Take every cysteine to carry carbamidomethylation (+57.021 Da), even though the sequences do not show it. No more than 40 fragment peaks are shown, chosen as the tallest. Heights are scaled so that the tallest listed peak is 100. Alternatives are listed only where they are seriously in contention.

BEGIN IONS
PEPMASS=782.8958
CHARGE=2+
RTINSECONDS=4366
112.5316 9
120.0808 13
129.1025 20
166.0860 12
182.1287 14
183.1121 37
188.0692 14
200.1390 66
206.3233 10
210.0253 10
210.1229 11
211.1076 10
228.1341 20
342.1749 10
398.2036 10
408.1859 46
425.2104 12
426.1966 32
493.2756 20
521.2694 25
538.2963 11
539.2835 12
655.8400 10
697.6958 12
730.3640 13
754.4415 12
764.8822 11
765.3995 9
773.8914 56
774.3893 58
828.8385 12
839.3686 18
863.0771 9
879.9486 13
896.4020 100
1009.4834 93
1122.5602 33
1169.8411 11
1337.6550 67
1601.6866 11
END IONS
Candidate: QVGGTIIGSARCQAF
Chance of being right: 99%
Modifications: only the fixed ones | Theoretical neutral mass: 1563.7828 Da | Explained intensity: 66% | Protein's organism: Homo sapiens | Stretches of unproven order: Q1-V2, S9-A14
Annotation:
F immonium: 120.0808
y1: 166.0860
a2: 200.1390
b2-18: 210.1229
b2-17: 211.1076
b2: 228.1341
b4: 342.1749
b5-18: 425.2104
b5-17: 426.1966
b6-18: 538.2963
b6-17: 539.2835
b13-18^2: 655.8400
parent-18^2: 773.8914
parent-17^2: 774.3893
y7: 839.3686
y8: 896.4020
y9: 1009.4834
y10: 1122.5602
y13: 1337.6550

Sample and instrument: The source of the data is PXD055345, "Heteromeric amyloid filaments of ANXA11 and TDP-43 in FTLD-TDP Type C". Sample source (organism): Homo sapiens. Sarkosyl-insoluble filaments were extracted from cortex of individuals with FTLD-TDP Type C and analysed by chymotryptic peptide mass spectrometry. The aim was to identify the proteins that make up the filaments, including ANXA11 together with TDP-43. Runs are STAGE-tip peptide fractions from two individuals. Enzymatic digestion was performed using chymotrypsin. The instrument was Q Exactive Plus, and the fragmentation method was HCD.